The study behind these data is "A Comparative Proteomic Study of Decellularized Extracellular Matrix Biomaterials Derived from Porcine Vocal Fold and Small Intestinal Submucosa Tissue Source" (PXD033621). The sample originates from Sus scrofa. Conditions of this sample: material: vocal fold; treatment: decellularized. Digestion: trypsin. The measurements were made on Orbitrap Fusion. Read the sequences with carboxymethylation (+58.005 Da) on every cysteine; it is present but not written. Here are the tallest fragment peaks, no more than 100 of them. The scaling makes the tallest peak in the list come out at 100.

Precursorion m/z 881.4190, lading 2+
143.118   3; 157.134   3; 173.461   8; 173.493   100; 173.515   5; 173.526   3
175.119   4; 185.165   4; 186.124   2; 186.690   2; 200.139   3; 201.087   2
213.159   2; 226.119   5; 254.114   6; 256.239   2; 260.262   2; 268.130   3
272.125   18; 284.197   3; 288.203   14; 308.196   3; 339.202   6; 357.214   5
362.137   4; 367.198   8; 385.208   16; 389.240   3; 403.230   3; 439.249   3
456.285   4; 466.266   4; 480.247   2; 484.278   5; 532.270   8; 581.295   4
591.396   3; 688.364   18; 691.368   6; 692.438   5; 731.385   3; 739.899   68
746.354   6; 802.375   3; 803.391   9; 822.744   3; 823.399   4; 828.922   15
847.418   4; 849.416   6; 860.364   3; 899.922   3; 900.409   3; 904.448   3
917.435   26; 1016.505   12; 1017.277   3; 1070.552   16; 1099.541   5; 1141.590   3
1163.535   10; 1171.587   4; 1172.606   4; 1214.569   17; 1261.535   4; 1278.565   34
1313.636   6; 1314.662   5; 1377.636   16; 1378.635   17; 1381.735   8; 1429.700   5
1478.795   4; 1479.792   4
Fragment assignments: {"y1 +R": 175.119, "y2 +L": 288.203, "y3 +D": 403.230, "y4 +E": 532.270, "y6 +GV": 688.364, "y7 +D": 803.391, "y8 +N": 917.435, "y9 +V": 1016.505, "y10 +M[Oxidation]": 1163.535, "y11 +D": 1278.565, "y12 +V": 1377.636, "b2 +EA": 201.087, "b3 +A": 272.125, "b4 +L": 385.208, "b5 +V": 484.278, "y8-NH3": 900.409, "y10-CH4SO": 1099.541, "y11-CH4SO": 1214.569, "y11-NH3": 1261.535, "y12-CH4SO": 1313.636, "b3-H2O": 254.114, "b4-H2O": 367.198, "b5-H2O": 466.266, "b6-H2O": 581.295, "a4": 357.214, "a5": 456.285, "precursor-CH4SO^2": 849.416, "ALV internal": 284.197, "VDM[Oxidation] internal": 362.137, "y12+i": 1378.635}
Interpretation: EAALVDM[Oxidation]VNDGVEDLR, probability 0.99
Elemental formula: C72H120N20O29S
Monoisotopic mass: 1760.8251 Da
Explained intensity: 45%
Backbone bonds with an ion: 13 of 15
Stretches of unproven order: E1-A2, G11-V12